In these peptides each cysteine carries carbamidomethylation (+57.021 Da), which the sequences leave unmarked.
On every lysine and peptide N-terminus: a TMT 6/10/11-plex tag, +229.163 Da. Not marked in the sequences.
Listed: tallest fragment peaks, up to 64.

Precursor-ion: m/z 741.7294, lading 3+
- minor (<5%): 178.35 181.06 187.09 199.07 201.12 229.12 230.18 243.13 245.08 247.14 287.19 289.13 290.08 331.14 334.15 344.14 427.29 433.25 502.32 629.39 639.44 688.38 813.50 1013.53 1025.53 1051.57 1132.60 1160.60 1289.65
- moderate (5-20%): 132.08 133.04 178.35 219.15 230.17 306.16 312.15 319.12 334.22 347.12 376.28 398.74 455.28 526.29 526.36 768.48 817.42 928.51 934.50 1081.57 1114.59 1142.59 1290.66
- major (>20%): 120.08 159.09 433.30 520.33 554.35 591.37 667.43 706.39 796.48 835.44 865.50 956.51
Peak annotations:
120.08,imm(F)
133.04,imm(C(cam))
159.09,imm(W)
201.12,int. VE-28
219.15,int. FV-28
229.12,int. VE
230.17,whole tag
243.13,int. IE
245.08,int. ED
247.14,int. FV
287.19,b1
290.08,int. EC
306.16,int. WF-28
319.12,int. CW-28
334.15,int. WF
344.14,int. VED
347.12,int. CW
376.28,y1
427.29,a3
433.30,y2
455.28,b3
502.32,y3-18
520.33,y3
526.36,a4
554.35,b4
591.37,y4
639.44,a5
667.43,b5
688.38,y5-18
706.39,y5
768.48,a6
796.48,b6
817.42,y6-18
835.44,y6
928.51,a7
934.50,y7
956.51,b7
1081.57,y8
1114.59,a8
1142.59,b8
1289.65,b9
1290.66,b9 M+1
Peptide call: GPAVIECWFVEDASGK
Probability: 90%
Next best: none
Modifications: only the fixed ones
Elemental formula: C95[13C]8H157N21[15N]2O29S
Theoretical neutral mass: 2222.1447 Da
Backbone bonds with an ion: 14 of 15
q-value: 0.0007
From protein: Tapasin (TAPBP, O15533)
Position in protein: 21-36
Order taken from the database: P2-A3

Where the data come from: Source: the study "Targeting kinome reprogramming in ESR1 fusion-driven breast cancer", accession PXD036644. Organisms in this study: Homo sapiens and Mus musculus. Sample details: material: patient-derived xenograft tumor; clinical group: ER-positive breast cancer; fraction: 04. The digesting enzyme was trypsin. Fragmentation was carried out by HCD, with LTQ Orbitrap as the instrument.